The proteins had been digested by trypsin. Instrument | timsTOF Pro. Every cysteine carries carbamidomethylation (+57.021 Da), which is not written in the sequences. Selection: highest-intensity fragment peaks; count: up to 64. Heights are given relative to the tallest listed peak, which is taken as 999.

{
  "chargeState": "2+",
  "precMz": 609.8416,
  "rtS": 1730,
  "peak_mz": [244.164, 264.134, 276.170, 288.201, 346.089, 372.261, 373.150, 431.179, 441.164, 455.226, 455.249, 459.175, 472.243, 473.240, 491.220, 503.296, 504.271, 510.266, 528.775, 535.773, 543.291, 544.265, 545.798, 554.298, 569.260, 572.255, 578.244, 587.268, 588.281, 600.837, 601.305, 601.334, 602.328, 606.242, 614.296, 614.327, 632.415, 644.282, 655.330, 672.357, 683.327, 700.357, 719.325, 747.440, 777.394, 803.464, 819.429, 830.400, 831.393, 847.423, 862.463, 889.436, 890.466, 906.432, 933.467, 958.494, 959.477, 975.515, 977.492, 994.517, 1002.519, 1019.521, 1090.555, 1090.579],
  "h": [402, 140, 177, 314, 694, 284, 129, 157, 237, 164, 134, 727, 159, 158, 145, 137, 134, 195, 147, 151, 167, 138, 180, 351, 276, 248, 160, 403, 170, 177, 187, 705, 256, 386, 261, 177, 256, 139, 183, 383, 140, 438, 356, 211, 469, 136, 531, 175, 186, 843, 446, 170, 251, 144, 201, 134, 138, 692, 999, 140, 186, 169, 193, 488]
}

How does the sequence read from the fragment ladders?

The neutral mass is 1217.669 Da for the 2+ precursor at m/z 609.8416.

y series from the C-terminal end, starting value H2O + H+ (19.018):
y2 244.164: +225.146 = possibly K + P
y3 372.261: +128.097 = K
y5 632.415: +260.154 = possibly F + L/I
y6 747.440: +115.025 = D
y7 862.463: +115.023 = D
y8 977.492: +115.029 = D
y9 1090.579: +113.087 = L/I
Intact peptide (MH+) less the final y ion: 128.10 = K

We read the b series from the N-terminus, starting from a proton (1.007):
b(n) 472.243: +471.236 = a stretch of undetermined residues
b(n) 587.268: +115.025 = D
b(n) 700.357: +113.089 = L/I
b(n) 847.423: +147.066 = F
b(n) 975.515: +128.092 = K
(MH+ - H2O) less the final b ion: 225.15 = possibly K + P

Partial sequence: KLDDDLFK[225.146]. Read L as L or I.

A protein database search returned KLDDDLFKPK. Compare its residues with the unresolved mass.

225.146 Da is PK, whose residues add up to 225.148.
Peptide mass: 1217.666 Da (calculated).

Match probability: 0.99
Interpreted peaks: y2 = 244.164 | y3 = 372.261 | y5 = 632.415 | y6 = 747.440 | y7 = 862.463 | y8 = 977.492 | y9 = 1090.579 | y9++ = 545.798 | b4 = 472.243 | b5 = 587.268 | b6 = 700.357 | b7 = 847.423 | b8 = 975.515 | y8-H2O = 959.477 | b5-H2O = 569.260 | b6-NH3 = 683.327 | b7-NH3 = 830.400 | b8-NH3 = 958.494 | a6 = 672.357 | a7 = 819.429 | precursor-H2O++ = 600.837 | precursor-NH3++ = 601.334 | int(FK) = 276.170 | int(DDD) = 346.089 | int(LDDD) = 459.175